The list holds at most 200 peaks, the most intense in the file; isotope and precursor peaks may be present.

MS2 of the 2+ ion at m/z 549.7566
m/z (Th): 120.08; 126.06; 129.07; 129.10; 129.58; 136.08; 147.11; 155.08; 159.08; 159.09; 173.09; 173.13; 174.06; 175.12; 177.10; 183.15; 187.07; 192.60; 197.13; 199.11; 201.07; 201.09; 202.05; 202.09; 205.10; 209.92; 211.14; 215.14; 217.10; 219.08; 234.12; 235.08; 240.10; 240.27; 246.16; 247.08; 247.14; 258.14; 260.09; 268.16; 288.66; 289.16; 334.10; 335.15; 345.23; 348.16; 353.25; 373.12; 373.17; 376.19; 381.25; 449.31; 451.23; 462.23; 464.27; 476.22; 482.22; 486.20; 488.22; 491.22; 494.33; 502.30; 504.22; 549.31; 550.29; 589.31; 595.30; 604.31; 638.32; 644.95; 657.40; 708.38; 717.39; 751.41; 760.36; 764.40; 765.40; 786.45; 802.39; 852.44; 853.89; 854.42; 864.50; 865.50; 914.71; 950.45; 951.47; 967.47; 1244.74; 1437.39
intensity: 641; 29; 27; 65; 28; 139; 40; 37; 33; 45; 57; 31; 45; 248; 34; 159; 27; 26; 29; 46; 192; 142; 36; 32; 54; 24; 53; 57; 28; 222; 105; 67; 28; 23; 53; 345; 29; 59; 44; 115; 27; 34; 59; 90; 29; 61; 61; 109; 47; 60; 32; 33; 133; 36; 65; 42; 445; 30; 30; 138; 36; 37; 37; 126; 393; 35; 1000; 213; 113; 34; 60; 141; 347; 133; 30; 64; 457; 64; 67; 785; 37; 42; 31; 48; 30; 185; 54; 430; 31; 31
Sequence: MDSGIIFC(cam)R (0.99)
Modifications: carbamidomethylation on C8
Chemical formula: C46H75N13O14S2
Theoretical neutral mass: 1097.4998 Da
Precursor mass error: -1.0 ppm
Explained intensity: 53%
Backbone bonds with an ion: 8 of 8
From protein: ATP-dependent RNA helicase (NEMVEDRAFT_v1g199320, A7RMK9)
Protein positions: 547-555
Taxon: Nematostella vectensis
Residues whose order the peaks leave open: none
Peak labels:
| m/z | ion |
|---|---|
| 595.30 | y4 |
| 852.44 | y7 |
| 120.08 | immonium F |
| 765.40 | y6 |
| 482.22 | y3 |
| 967.47 | y8 |
| 247.08 | b2 |
| 175.12 | y1 |
| 219.08 | a2 |
| 950.45 | y8-NH3 |
| 708.38 | y5 |
| 373.12 | b4-H2O |
| 335.15 | y2 |
| 258.14 | int. SGI |
| 334.10 | b3 |
| 260.09 | int. DSG |
| 476.22 | a5 |
| 504.22 | b5 |
| 486.20 | b5-H2O |

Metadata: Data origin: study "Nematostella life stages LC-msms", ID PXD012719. The sample is from Nematostella vectensis. The digestion used trypsin. Recorded on Q Exactive. Fragment m/z values are singly charged equivalents where a charge could be assigned, and as recorded otherwise.